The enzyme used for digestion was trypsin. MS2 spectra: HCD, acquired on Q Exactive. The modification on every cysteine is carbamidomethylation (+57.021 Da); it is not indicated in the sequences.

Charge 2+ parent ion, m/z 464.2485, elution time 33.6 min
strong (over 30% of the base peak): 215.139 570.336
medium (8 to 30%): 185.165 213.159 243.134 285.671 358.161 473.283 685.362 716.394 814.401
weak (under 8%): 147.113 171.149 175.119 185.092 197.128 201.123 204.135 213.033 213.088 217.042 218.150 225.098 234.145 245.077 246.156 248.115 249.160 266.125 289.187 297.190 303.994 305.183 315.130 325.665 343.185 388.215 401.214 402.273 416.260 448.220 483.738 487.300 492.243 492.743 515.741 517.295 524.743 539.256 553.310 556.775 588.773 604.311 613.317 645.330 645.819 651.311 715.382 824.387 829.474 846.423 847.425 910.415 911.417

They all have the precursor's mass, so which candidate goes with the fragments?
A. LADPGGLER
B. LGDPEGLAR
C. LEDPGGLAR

(C)

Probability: 99%
Labelled peaks:
m/z 570.336: y(6)
m/z 215.139: a(2)
m/z 685.362: y(7)
m/z 285.671: y(6) 2+
m/z 243.134: b(2)
m/z 473.283: y(5)
m/z 358.161: b(3)
m/z 814.401: y(8)
m/z 175.119: y(1)
m/z 416.260: y(4)
m/z 343.185: y(7) 2+
m/z 185.092: internal DP-CO
m/z 553.310: y(6)-NH3
m/z 246.156: y(2)
m/z 245.077: internal ED
m/z 213.088: internal DP
Likely co-fragmented peptide: VLAQDIAAK, charge 2, m/z 464.78; its peaks: y(1) 147.113, b(2) 213.159, y(2) 218.150, y(3) 289.187, y(4) 402.273, y(5) 517.295, y(7) 716.394, y(8) 829.474